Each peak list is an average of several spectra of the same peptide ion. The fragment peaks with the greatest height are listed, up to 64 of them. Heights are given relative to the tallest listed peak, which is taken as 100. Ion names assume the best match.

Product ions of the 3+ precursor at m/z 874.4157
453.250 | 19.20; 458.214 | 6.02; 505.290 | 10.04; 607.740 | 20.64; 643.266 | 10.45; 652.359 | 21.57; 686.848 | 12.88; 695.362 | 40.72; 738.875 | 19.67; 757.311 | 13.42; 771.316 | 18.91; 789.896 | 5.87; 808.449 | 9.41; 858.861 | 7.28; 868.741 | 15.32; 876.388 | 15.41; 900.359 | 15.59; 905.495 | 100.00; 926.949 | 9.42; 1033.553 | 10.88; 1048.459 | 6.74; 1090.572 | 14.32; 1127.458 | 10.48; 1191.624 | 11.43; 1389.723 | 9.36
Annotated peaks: 453.250 = y9++ | 505.290 = y5 | 643.266 = b6 | 652.359 = y6 | 686.848 = y14-NH3++ | 695.362 = y14++ | 738.875 = y15++ | 771.316 = b8 | 808.449 = y8 | 868.741 = parent-NH3+++ | 900.359 = b9 | 905.495 = y9 | 1033.553 = y10 | 1090.572 = y11 | 1127.458 = b12-H2O | 1191.624 = y12 | 1389.723 = y14
Proposed peptide: AAQQDEGAEGSTSPTTGQPGVFGSLTK, probability 0.90
Modifications: none
Elemental formula: C109H173N31O44
Share of listed intensity explained: 81%

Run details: organism=Zea mays. Ions fragmented via CID.